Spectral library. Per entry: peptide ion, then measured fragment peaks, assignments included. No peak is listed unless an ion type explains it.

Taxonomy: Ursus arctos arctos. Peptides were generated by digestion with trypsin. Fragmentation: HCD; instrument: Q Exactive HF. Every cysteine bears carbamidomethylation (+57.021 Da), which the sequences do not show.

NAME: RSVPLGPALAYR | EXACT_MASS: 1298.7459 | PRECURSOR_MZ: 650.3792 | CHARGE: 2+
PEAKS
- 1143.6539; 29 (y11)
- 1125.6489; 16 (b11)
- 1097.6479; 16 (a11)
- 1056.6180; 13 (y10)
- 962.5799; 20 (b10)
- 957.5503; 38 (y9)
- 891.5416; 14 (b9)
- 860.4944; 5 (y8)
- 778.4580; 18 (b8)
- 747.4163; 15 (y7)
- 690.3960; 7 (y6)
- 641.8678; 100 (p-NH3 2+)
- 641.3743; 18 (p-H2O 2+)
- 610.3673; 11 (b6)
- 553.3477; 7 (b5)
- 479.2766; 8 (y9 2+)
- 446.2741; 4 (b9 2+)
- 392.1917; 6 (y3-NH3)
- 389.7295; 7 (b8 2+)
- 354.2108; 8 (b7 2+)
- 343.2088; 10 (b3)
- 338.1819; 5 (y2)
- 326.1819; 5 (b3-NH3)
- 321.1555; 15 (y2-NH3)
- 315.2129; 7 (a3)
- 244.1396; 5 (b2)
- 227.1143; 12 (b2-NH3)
- 175.1190; 54 (y1)
- 158.0925; 8 (y1-NH3)
- 157.1084; 15 (y1-H2O)
- 136.0757; 31 (immonium Y)
- 112.0870; 10 (immonium R-NH3)
//
Match probability: 99%

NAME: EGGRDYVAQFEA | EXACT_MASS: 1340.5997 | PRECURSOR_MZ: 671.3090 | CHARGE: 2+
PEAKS
- 1123.5214; 12 (b10)
- 1095.5271; 25 (a10)
- 976.4523; 87 (b9)
- 958.4418; 14 (b9-H2O)
- 948.4572; 25 (a9)
- 848.3931; 49 (b8)
- 830.3841; 10 (b8-H2O)
- 820.4008; 15 (a8)
- 777.3561; 38 (b7)
- 759.3448; 24 (b7-H2O)
- 749.3611; 21 (a7)
- 678.2876; 14 (b6)
- 660.2739; 13 (b6-H2O)
- 650.2900; 5 (a6)
- 515.2224; 8 (b5)
- 488.7284; 4 (b9 2+)
- 476.2177; 5 (y4-H2O)
- 424.6988; 4 (b8 2+)
- 415.6942; 4 (b8-H2O 2+)
- 366.1700; 10 (y3)
- 348.1545; 4 (y3-H2O)
- 347.1732; 4 (internal AQF)
- 277.1193; 38 (internal FE)
- 276.1338; 4 (internal QF)
- 259.1092; 7 (internal FE-H2O)
- 249.1243; 25 (internal FE-CO)
- 248.1396; 4 (internal QF-CO)
- 219.0978; 7 (y2)
- 201.0878; 47 (y2-H2O)
- 200.1038; 22 (internal AQ)
- 136.0765; 9 (immonium Y)
- 120.0815; 100 (immonium F)
- 102.0558; 14 (a1)
- 101.0718; 19 (immonium Q)
//
Match probability: 99%

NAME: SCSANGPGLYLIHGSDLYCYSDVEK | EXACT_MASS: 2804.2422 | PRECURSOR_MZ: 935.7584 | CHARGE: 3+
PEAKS
- 1961.9093; 14 (y16)
- 1798.8336; 20 (y15)
- 1685.7568; 41 (y14)
- 1572.6702; 100 (y13)
- 1554.6731; 9 (y13-H2O)
- 1435.6083; 88 (y12)
- 1378.5898; 22 (y11)
- 1291.5560; 12 (y10)
- 1279.6060; 23 (y23 2+)
- 1271.0928; 12 (y23-NH3 2+)
- 1236.1018; 9 (y22 2+)
- 1200.5718; 26 (y21 2+)
- 1176.5277; 27 (y9)
- 1143.5497; 41 (y20 2+)
- 1115.0376; 39 (y19 2+)
- 1063.4425; 26 (y8)
- 981.4573; 24 (y16 2+)
- 900.3798; 40 (y7)
- 899.9271; 13 (y15 2+)
- 786.8367; 32 (y13 2+)
- 740.3480; 24 (y6)
- 657.4016; 10 (internal PGLYLI)
- 577.2877; 27 (y5)
- 544.3168; 19 (internal PGLYL)
- 526.1609; 10 (internal CYSD)
- 503.1586; 10 (b5-NH3)
- 490.2542; 15 (y4)
- 431.2339; 12 (internal PGLY)
- 388.1300; 28 (b4-H2O)
- 375.2245; 26 (y3)
- 335.1025; 25 (b3)
- 317.0922; 42 (b3-H2O)
- 277.1563; 9 (internal LY)
- 276.1575; 20 (y2)
- 268.1667; 13 (internal PGL)
- 258.1455; 20 (y2-H2O)
- 248.0708; 78 (b2)
- 220.0759; 24 (a2)
//
Match probability: 99%